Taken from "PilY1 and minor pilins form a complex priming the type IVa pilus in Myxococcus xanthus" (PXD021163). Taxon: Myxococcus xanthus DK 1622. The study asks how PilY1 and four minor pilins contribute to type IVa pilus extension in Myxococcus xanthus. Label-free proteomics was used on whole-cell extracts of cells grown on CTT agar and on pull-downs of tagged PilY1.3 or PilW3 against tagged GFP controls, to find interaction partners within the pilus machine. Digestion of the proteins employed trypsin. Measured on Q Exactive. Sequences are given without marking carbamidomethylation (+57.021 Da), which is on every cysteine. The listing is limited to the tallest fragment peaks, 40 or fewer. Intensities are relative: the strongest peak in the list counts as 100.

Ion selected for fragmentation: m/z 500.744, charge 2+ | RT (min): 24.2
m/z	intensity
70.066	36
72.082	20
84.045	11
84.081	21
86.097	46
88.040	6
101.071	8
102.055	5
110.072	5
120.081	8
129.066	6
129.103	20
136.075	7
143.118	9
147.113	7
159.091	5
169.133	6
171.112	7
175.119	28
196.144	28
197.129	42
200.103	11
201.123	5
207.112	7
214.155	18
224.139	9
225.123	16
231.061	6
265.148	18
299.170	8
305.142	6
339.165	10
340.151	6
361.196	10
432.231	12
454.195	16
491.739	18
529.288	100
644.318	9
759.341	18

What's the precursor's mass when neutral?
Using (m/z − 1.00728) × 2, the mass is 999.473 Da.

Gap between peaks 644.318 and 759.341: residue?
The separation is 115.023, consistent with aspartate (D) at residue mass 115.027.

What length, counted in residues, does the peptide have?
Residue count: 8.

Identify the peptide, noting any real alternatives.
QLDDPAWR, 99%

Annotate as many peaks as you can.
70.066 immonium P, 84.045 immonium Q-NH3, 86.097 immonium L/I, 88.040 immonium D, 101.071 a1, 159.091 immonium W, 175.119 y1, 214.155 a2, 224.139 b2-H2O, 225.123 b2-NH3, 231.061 DD internal, 265.148 y4^2, 339.165 b3-H2O, 340.151 b3-NH3, 361.196 y2, 432.231 y3, 454.195 b4-H2O, 491.739 p-H2O^2, 529.288 y4, 644.318 y5, 759.341 y6

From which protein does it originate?
M38 (Beta-aspartyl dipeptidase) family protein (MXAN_2373, Q1D9T0), residues 326 to 333.

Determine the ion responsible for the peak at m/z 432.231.
m/z: 432.231 | Ion: y3 | Description: the last 3 residues (AWR), charge 1+